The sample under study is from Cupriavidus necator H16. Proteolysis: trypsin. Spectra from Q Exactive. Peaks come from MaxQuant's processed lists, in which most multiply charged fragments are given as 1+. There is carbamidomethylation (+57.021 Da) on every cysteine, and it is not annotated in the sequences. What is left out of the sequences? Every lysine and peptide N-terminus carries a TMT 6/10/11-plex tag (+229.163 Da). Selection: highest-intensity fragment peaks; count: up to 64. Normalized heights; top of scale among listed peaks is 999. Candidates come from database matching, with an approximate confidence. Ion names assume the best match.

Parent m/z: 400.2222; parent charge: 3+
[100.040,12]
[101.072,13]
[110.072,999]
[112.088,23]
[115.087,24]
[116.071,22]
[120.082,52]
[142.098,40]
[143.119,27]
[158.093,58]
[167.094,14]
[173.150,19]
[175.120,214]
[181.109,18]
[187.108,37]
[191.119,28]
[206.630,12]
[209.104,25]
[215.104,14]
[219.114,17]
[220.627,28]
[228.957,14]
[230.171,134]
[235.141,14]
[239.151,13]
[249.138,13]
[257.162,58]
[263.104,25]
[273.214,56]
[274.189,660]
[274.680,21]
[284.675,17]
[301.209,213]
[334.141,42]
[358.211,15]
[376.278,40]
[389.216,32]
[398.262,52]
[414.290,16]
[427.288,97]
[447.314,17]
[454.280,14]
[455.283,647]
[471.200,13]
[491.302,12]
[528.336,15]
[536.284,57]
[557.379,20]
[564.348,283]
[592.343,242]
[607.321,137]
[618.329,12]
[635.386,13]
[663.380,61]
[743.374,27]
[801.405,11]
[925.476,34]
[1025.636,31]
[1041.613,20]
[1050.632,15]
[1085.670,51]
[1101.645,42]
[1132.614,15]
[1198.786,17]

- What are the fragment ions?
  175.120: y1 +R; 274.189: y2 +V; 389.216: y3 +D; 536.284: y4 +F; 607.321: y5 +A; 801.405: y7 +GH; 301.209: b1 +A; 398.262: b2 +P; 455.283: b3 +G; 592.343: b4 +H; 663.380: b5 +A; 925.476: b7 +FD; 158.093: y1-NH3; 257.162: y2-NH3; 273.214: a1; 427.288: a3; 564.348: a4; 635.386: a5; 181.109: int. HA-CO; 187.108: int. DV-CO; 191.119: int. AF-CO; 209.104: int. HA; 215.104: int. DV; 219.114: int. AF; 263.104: int. FD; 334.141: int. AFD; 471.200: int. HAFD; 110.072: immonium H; 112.088: immonium R-NH3; 120.082: immonium F; 230.171: whole tag

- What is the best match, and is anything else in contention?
  APGHAFDVR (firm, 99%)

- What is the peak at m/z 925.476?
  The peak at m/z 925.476 belongs to b7, i.e. the first 7 residues (APGHAFD), charge 1+.

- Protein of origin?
  UDP-N-acetylmuramoyl-tripeptide--D-alanyl-D-alanine ligase (murF, Q0K6M0), residues 276 to 284.

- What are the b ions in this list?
  b1, b2, b3, b4, b5 and b7.

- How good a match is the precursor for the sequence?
  Calculation gives m/z 400.2225, hence an error of -0.8 ppm.